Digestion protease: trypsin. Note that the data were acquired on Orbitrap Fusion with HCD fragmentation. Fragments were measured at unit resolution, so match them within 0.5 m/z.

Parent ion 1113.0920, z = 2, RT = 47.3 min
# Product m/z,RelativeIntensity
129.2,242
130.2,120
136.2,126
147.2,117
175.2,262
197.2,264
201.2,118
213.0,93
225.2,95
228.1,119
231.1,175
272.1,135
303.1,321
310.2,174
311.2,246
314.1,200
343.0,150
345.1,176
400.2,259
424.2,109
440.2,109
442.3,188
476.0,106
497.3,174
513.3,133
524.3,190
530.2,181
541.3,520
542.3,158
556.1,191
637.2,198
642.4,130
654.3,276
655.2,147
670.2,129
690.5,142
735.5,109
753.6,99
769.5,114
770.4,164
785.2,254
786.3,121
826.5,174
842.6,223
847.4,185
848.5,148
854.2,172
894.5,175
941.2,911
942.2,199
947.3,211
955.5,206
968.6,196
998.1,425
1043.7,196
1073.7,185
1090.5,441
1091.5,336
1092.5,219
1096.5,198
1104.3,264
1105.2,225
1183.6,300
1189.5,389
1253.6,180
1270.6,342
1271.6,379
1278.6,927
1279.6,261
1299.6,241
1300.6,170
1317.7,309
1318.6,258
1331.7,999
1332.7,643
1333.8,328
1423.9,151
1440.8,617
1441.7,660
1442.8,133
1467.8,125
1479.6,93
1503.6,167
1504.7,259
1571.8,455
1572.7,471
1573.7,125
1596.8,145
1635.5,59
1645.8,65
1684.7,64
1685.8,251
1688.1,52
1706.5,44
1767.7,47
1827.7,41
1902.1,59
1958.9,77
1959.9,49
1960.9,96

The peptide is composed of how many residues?
Length: 21 residues.

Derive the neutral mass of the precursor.
In daltons, 2224.169, from (m/z − 1.00728) × 2.

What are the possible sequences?
1. TENPVIMGLSSQNGQLRGPVK	confident

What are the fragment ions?
147.2 (y1) | 213.0 (b2-H2O) | 228.1 (y2-H2O) | 231.1 (b2) | 345.1 (b3) | 400.2 (y4) | 424.2 (b4-H2O) | 442.3 (b4) | 513.3 (a5) | 524.3 (b5-NH3) | 541.3 (b5) | 542.3 (b5 isotope) | 637.2 (b6-NH3) | 654.3 (b6) | 655.2 (b6 isotope) | 941.2 (y18^2+) | 955.5 (b9) | 968.6 (y9) | 998.1 (y19^2+) | 1096.5 (y10) | 1104.3 (prec-H2O^2+) | 1183.6 (y11) | 1253.6 (y12-NH3) | 1270.6 (y12) | 1440.8 (y14) | 1441.7 (y14 isotope) | 1571.8 (y15) | 1572.7 (y15 isotope) | 1684.7 (y16)

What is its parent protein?
Probable ATP-dependent RNA helicase DDX6 (Ddx6, P54823), residues 6 to 26.